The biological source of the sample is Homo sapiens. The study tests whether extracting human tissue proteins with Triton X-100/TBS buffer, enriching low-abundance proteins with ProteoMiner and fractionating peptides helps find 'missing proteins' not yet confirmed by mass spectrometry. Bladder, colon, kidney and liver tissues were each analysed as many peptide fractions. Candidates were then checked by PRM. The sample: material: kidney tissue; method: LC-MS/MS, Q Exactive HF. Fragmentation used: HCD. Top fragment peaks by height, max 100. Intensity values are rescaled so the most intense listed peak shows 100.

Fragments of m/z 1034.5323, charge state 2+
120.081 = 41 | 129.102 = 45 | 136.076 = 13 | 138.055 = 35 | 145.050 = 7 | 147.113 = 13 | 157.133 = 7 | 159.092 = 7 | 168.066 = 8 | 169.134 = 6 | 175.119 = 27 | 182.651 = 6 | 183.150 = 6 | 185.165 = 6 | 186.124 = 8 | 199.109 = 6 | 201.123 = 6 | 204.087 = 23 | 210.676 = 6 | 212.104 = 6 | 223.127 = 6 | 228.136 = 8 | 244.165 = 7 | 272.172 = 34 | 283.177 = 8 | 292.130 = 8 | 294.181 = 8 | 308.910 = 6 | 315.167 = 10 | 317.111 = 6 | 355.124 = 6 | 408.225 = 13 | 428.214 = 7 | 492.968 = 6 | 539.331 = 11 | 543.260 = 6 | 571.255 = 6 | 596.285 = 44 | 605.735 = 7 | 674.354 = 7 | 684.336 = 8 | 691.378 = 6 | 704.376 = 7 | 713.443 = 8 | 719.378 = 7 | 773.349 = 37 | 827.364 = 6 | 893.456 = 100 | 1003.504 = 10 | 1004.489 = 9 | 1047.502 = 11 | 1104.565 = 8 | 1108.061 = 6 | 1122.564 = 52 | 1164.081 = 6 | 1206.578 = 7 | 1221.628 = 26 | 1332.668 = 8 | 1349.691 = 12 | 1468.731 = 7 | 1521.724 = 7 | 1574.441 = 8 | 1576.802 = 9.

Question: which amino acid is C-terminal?
Lysine, i.e. K.

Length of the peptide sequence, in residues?
It contains 19 residues.

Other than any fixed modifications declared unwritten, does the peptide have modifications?
No, none.

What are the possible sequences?
FGSLSNLQVTQPTVGMNFK, 99%

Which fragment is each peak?
147.113 [y1]; 294.181 [y2]; 408.225 [y3]; 596.285 [y5]; 893.456 [y8]; 1122.564 [y10]; 1221.628 [y11]; 1349.691 [y12]; 292.130 [b3]; 719.378 [b7]; 129.102 [y1-H2O]; 1003.504 [y9-H2O]; 1004.489 [y9-NH3]; 1332.668 [y12-NH3]; 691.378 [a7]; 199.109 [internal-PT]; 201.123 [internal-SL]; 228.136 [internal-NL]; 315.167 [internal-LSN]; 428.214 [internal-TQPT]; 120.081 [F immonium]